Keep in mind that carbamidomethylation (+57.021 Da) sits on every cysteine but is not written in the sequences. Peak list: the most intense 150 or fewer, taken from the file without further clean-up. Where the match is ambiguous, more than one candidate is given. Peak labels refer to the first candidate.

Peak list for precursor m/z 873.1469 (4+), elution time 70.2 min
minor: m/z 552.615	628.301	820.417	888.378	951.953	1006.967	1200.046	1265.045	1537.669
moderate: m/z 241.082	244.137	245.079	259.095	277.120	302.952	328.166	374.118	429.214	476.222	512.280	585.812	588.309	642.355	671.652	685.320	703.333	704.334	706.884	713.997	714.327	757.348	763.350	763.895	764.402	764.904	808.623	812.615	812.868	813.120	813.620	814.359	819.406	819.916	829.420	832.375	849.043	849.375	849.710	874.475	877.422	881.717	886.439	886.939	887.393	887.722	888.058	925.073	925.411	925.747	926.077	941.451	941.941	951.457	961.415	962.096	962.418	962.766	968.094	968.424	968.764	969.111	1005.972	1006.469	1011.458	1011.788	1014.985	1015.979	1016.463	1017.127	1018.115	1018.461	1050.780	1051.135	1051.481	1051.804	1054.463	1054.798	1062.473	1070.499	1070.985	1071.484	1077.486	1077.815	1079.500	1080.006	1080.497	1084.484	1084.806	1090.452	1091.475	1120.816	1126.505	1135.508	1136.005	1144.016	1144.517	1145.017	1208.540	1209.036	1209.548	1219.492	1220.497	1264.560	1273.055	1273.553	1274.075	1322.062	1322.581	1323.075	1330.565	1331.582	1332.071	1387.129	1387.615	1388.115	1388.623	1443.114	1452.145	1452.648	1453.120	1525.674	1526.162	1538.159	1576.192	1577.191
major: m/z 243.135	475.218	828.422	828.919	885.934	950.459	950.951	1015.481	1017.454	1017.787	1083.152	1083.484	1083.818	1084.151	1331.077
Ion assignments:
512.280 → y7++
585.812 → y8++
642.355 → y9++
706.884 → y10++
763.895 → y11++
828.422 → y12++
552.615 → y12+++
885.934 → y13++
950.459 → y14++
1014.985 → y15++
1079.500 → y16++
1144.016 → y17++
1208.540 → y18++
1273.055 → y19++
849.043 → y19+++
1330.565 → y20++
887.393 → y20+++
1387.129 → y21++
925.073 → y21+++
968.094 → y22+++
1017.127 → y23+++
1050.780 → y24+++
1083.152 → y25+++
812.615 → y25++++
243.135 → b2
588.309 → b5
819.406 → y12-H2O++
819.916 → y12-NH3++
877.422 → y13-NH3++
941.451 → y14-H2O++
941.941 → y14-NH3++
1005.972 → y15-H2O++
1006.469 → y15-NH3++
1070.499 → y16-H2O++
1070.985 → y16-NH3++
1135.508 → y17-NH3++
1200.046 → y18-NH3++
1264.560 → y19-NH3++
1322.062 → y20-NH3++
1443.114 → y22-NH3++
241.082 → internal-EE-H2O
245.079 → internal-DE
259.095 → internal-EE
277.120 → internal-FE
374.118 → internal-DEE
475.218 → internal-EPTF
703.333 → internal-PTFEID
244.137 → b2 isotope
476.222 → internal-EPTF isotope
704.334 → internal-PTFEID isotope
764.402 → y11++ isotope
764.904 → y11++ 2nd isotope
812.868 → y25++++ isotope
813.120 → y25++++ 2nd isotope
820.417 → y12-NH3++ isotope
828.919 → y12++ isotope
829.420 → y12++ 2nd isotope
849.375 → y19+++ isotope
849.710 → y19+++ 2nd isotope
886.439 → y13++ isotope
886.939 → y13++ 2nd isotope
887.722 → y20+++ isotope
888.058 → y20+++ 2nd isotope
925.411 → y21+++ isotope
925.747 → y21+++ 2nd isotope
926.077 → y21+++ 3rd isotope
968.424 → y22+++ isotope
968.764 → y22+++ 2nd isotope
1006.967 → y15-NH3++ isotope
1015.481 → y15++ isotope
1015.979 → y15++ 2nd isotope
1017.454 → y23+++ isotope
1017.787 → y23+++ 2nd isotope
1018.115 → y23+++ 3rd isotope
1071.484 → y16-NH3++ isotope
1080.006 → y16++ isotope
1083.484 → y25+++ isotope
1083.818 → y25+++ 2nd isotope
1084.151 → y25+++ 3rd isotope
1136.005 → y17-NH3++ isotope
1144.517 → y17++ isotope
1145.017 → y17++ 2nd isotope
1209.036 → y18++ isotope
1209.548 → y18++ 2nd isotope
1273.553 → y19++ isotope
1331.077 → y20++ isotope
1331.582 → y20++ 2nd isotope
Best hit: LEPTFEIDEEEEEEDENELFPREYFRR
Conf.: very high, 99%
Modified residues: none; Precursor neutral mass: 3488.558 Da; Order not shown by the fragments: L1-E2, P21-R27

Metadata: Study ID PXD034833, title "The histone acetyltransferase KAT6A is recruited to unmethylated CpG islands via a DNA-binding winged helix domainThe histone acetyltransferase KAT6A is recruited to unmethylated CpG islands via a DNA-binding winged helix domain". This sample is of Homo sapiens origin. The peptides come from proteins digested with trypsin. The fragmentation method was HCD, and the measurements were made on Q Exactive HF.